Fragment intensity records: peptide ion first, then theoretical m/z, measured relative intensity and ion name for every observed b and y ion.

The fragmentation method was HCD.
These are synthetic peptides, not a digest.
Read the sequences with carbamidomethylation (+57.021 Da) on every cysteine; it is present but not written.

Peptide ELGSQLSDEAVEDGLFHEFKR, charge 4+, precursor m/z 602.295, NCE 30
<175.119, 150> y1
<300.155, 155> b3
<303.214, 21> y2
<358.696, 39> y5²⁺
<387.187, 46> b4
<450.282, 75> y3
<459.570, 71> y11³⁺
<483.249, 91> y12³⁺
<515.246, 164> b5
<517.283, 309> y8²⁺
<574.796, 418> y9²⁺
<579.325, 71> y4
<628.330, 111> b6
<631.311, 119> y16³⁺
<639.317, 1000> y10²⁺
<688.852, 707> y11²⁺
<715.362, 60> b7
<716.384, 176> y5
<724.370, 492> y12²⁺
<788.891, 185> y13²⁺
<830.389, 91> b8
<846.405, 230> y14²⁺
<863.452, 110> y6
<889.921, 215> y15²⁺
<946.463, 50> y16²⁺
<959.432, 48> b9
<1030.469, 29> b10
<1033.558, 70> y8
<1148.585, 38> y9
<1277.627, 42> y10

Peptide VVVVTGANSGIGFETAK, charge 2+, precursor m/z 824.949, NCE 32
<147.113, 35> y1
<199.144, 1000> b2
<218.150, 43> y2
<298.213, 649> b3
<319.198, 92> y3
<397.281, 73> b4
<448.240, 93> y4
<498.329, 32> b5
<547.777, 3> y11²⁺
<555.350, 12> b6
<576.288, 7> y12²⁺
<595.309, 61> y5
<626.387, 13> b7
<626.812, 21> y13²⁺
<652.330, 311> y6
<676.346, 17> y14²⁺
<740.430, 3> b8
<765.414, 60> y7
<822.436, 150> y8
<827.462, 8> b9
<909.468, 129> y9
<1023.511, 148> y10
<1094.548, 81> y11
<1151.569, 288> y12
<1252.617, 369> y13
<1351.685, 133> y14
<1450.754, 50> y15

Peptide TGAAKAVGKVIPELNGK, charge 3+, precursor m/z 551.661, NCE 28
<147.113, 117> y1
<159.076, 124> b2
<204.134, 33> y2
<216.134, 5> y4²⁺
<230.114, 102> b3
<301.151, 62> b4
<318.177, 45> y3
<329.182, 259> y6²⁺
<385.724, 73> y7²⁺
<392.737, 114> b9²⁺
<429.246, 25> b5
<431.261, 76> y4
<442.272, 374> b10²⁺
<498.814, 379> b11²⁺
<499.306, 190> y9²⁺
<500.283, 50> b6
<560.304, 27> y5
<577.351, 12> y11²⁺
<599.351, 93> b7
<611.861, 17> b13²⁺
<612.869, 41> y12²⁺
<656.373, 47> b8
<657.357, 1000> y6
<668.403, 14> b14²⁺
<676.917, 43> y13²⁺
<712.435, 58> y14²⁺
<747.954, 49> y15²⁺
<770.441, 156> y7
<776.464, 41> y16²⁺
<784.468, 89> b9
<869.509, 67> y8
<883.536, 72> b10
<996.620, 34> b11
<997.604, 14> y9
<1054.625, 7> y10

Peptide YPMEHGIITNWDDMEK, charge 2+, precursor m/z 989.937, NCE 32
<147.113, 479> y1
<261.123, 377> b2
<276.155, 328> y2
<392.164, 100> b3
<407.196, 467> y3
<521.206, 288> b4
<522.223, 528> y4
<637.250, 351> y5
<658.265, 491> b5
<715.287, 333> b6
<729.838, 618> y12²⁺
<786.843, 182> b13²⁺
<823.329, 309> y6
<828.371, 630> b7
<859.879, 121> y14²⁺
<908.406, 800> y15²⁺
<937.372, 368> y7
<941.455, 423> b8
<1038.420, 661> y8
<1042.503, 122> b9
<1151.504, 715> y9
<1156.546, 298> b10
<1264.588, 162> y10
<1321.609, 1000> y11
<1342.625, 138> b11
<1457.652, 130> b12
<1458.668, 574> y12
<1572.679, 330> b13
<1587.711, 188> y13
<1703.719, 110> b14
<1718.751, 253> y14

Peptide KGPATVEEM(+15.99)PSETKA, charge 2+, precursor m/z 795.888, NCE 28
<186.124, 104> b2
<218.150, 769> y2
<319.198, 1000> y3
<354.214, 168> b4
<406.711, 32> b8²⁺
<448.240, 143> y4
<455.261, 209> b5
<480.229, 184> b9²⁺
<528.755, 46> b10²⁺
<535.272, 57> y5
<554.330, 312> b6
<572.271, 113> b11²⁺
<619.284, 47> y11²⁺
<632.325, 772> y6
<636.792, 115> b12²⁺
<683.372, 225> b7
<687.316, 466> b13²⁺
<703.329, 746> y13²⁺
<731.840, 650> y14²⁺
<751.364, 399> b14²⁺
<779.360, 271> y7
<812.415, 452> b8
<908.403, 179> y8
<959.450, 900> b9
<1037.446, 324> y9
<1136.514, 184> y10
<1143.535, 156> b11
<1237.562, 193> y11
<1272.578, 501> b12
<1308.599, 38> y12
<1373.625, 320> b13
<1462.673, 61> y14

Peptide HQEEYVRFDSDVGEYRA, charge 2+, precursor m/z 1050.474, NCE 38
<266.125, 435> b2
<395.167, 170> b3
<409.219, 715> y3
<524.210, 150> b4
<687.273, 180> b5
<694.352, 1000> y6
<786.342, 141> b6
<853.394, 145> y14²⁺
<896.411, 501> y8
<1011.438, 160> y9
<1158.506, 178> y10
<1204.538, 339> b9
<1406.597, 382> b11

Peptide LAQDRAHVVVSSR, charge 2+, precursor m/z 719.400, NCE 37
<175.119, 491> y1
<349.183, 278> y3
<396.709, 500> b7²⁺
<446.243, 677> b8²⁺
<448.251, 163> y4
<495.778, 357> b9²⁺
<505.796, 1000> y9²⁺
<545.312, 175> b10²⁺
<547.320, 391> y5
<646.388, 280> y6
<783.447, 431> y7
<792.411, 255> b7
<854.484, 537> y8
<891.480, 157> b8

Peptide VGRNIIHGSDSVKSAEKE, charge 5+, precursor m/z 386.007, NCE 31
<148.060, 1000> y1
<157.097, 12> b2
<264.161, 15> b7³⁺
<276.155, 827> y2
<282.137, 19> y5²⁺
<327.208, 27> b6²⁺
<395.738, 188> b7²⁺
<405.198, 287> y3
<424.248, 143> b8²⁺
<425.205, 244> y12³⁺
<427.241, 134> b4
<439.235, 192> y8²⁺
<462.900, 59> y13³⁺
<467.764, 90> b9²⁺
<476.235, 923> y4
<496.748, 145> y9²⁺
<525.278, 408> b10²⁺
<563.267, 970> y5
<568.794, 498> b11²⁺
<637.305, 292> y12²⁺
<653.409, 235> b6
<790.468, 39> b7
<877.463, 29> y8
<1136.581, 61> b11

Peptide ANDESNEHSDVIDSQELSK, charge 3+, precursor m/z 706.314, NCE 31
<147.113, 179> y1
<186.087, 573> b2
<234.145, 466> y2
<301.114, 245> b3
<347.229, 313> y3
<476.271, 187> y4
<550.200, 35> b10²⁺
<604.330, 104> y5
<679.333, 253> y12²⁺
<691.362, 533> y6
<743.855, 34> y13²⁺
<800.876, 66> y14²⁺
<806.389, 1000> y7
<844.392, 433> y15²⁺
<908.913, 237> y16²⁺
<919.473, 494> y8
<966.427, 488> y17²⁺
<1018.542, 126> y9
<1023.448, 67> y18²⁺
<1099.392, 105> b10
<1133.568, 157> y10
<1198.461, 123> b11
<1220.600, 298> y11
<1357.659, 100> y12

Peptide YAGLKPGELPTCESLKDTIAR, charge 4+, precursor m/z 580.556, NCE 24
<175.119, 7> y1
<235.108, 237> b2
<246.156, 4> y2
<292.129, 19> b3
<344.195, 2> b7²⁺
<352.208, 3> y6²⁺
<359.240, 4> y3
<398.205, 2> y10³⁺
<405.213, 14> b4
<408.716, 31> b8²⁺
<452.267, 18> y8²⁺
<460.288, 10> y4
<464.238, 322> y12³⁺
<465.258, 44> b9²⁺
<501.933, 27> y13³⁺
<513.785, 4> b10²⁺
<516.788, 4> y9²⁺
<533.308, 12> b5
<564.308, 2> b11²⁺
<575.315, 20> y5
<596.305, 22> y16³⁺
<596.803, 32> y10²⁺
<639.003, 61> y17³⁺
<647.327, 63> y11²⁺
<676.698, 19> y18³⁺
<695.705, 1000> y19³⁺
<695.853, 660> y12²⁺
<703.410, 12> y6
<719.384, 568> y20³⁺
<752.395, 29> y13²⁺
<816.425, 131> b8
<816.917, 4> y14²⁺
<845.427, 10> y15²⁺
<893.954, 232> y16²⁺
<903.526, 6> y8
<929.509, 75> b9
<958.001, 2> y17²⁺
<1032.568, 2> y9
<1390.699, 3> y12

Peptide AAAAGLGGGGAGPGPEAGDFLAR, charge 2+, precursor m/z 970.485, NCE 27
<175.119, 225> y1
<214.119, 83> b3
<246.156, 145> y2
<285.156, 121> b4
<342.177, 172> b5
<455.261, 190> b6
<506.309, 104> y4
<569.304, 121> b8
<593.796, 129> y12²⁺
<626.326, 93> b9
<678.357, 250> y6
<683.347, 105> b10
<749.394, 171> y7
<754.384, 178> b11
<799.900, 107> y18²⁺
<811.406, 182> b12
<828.410, 237> y19²⁺
<863.929, 161> y20²⁺
<899.448, 178> y21²⁺
<975.489, 238> y9
<1129.564, 899> y11
<1186.585, 1000> y12
<1257.622, 225> y13
<1314.644, 226> y14
<1371.665, 212> y15
<1428.687, 316> y16
<1485.708, 795> y17

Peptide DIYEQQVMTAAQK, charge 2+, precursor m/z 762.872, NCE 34
<147.113, 655> y1
<229.118, 912> b2
<275.171, 319> y2
<346.208, 516> y3
<392.182, 378> b3
<417.246, 488> y4
<502.763, 45> y9²⁺
<518.293, 745> y5
<521.224, 191> b4
<649.334, 1000> y6
<748.402, 628> y7
<876.461, 420> y8
<1004.519, 292> y9
<1133.562, 237> y10
<1296.625, 94> y11